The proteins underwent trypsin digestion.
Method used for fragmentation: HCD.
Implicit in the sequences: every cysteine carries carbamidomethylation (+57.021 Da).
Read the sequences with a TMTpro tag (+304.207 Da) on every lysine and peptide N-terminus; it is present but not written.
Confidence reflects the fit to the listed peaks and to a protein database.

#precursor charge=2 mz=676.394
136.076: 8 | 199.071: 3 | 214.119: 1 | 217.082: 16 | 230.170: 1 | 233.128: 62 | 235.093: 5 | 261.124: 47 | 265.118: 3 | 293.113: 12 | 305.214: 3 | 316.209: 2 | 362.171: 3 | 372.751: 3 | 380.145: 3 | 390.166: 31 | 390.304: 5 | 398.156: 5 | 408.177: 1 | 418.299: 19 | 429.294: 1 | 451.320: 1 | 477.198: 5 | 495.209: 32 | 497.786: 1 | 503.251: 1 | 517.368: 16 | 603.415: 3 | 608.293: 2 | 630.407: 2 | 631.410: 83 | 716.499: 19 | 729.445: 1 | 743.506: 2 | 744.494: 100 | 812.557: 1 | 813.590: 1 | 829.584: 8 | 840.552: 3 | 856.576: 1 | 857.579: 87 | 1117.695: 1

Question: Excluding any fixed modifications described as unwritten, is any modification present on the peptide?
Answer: The answer is no.

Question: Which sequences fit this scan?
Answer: LVNILPYES
Conf.: confident

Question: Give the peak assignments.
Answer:
235.093 y2
398.156 y3
495.209 y4
608.293 y5
418.299 b1
517.368 b2
631.410 b3
744.494 b4
857.579 b5
1117.695 b7
217.082 y2-H2O
380.145 y3-H2O
477.198 y4-H2O
840.552 b5-NH3
390.304 a1
603.415 a3
716.499 a4
829.584 a5
214.119 int. VN
233.128 int. PY-CO
261.124 int. PY
265.118 int. YE-CO
293.113 int. YE
390.166 int. PYE
503.251 int. LPYE
136.076 imm. Y
305.214 whole tag

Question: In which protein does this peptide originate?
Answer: Receptor-type tyrosine-protein phosphatase S (Ptprs, B0V2N1), residues 1670 to 1678.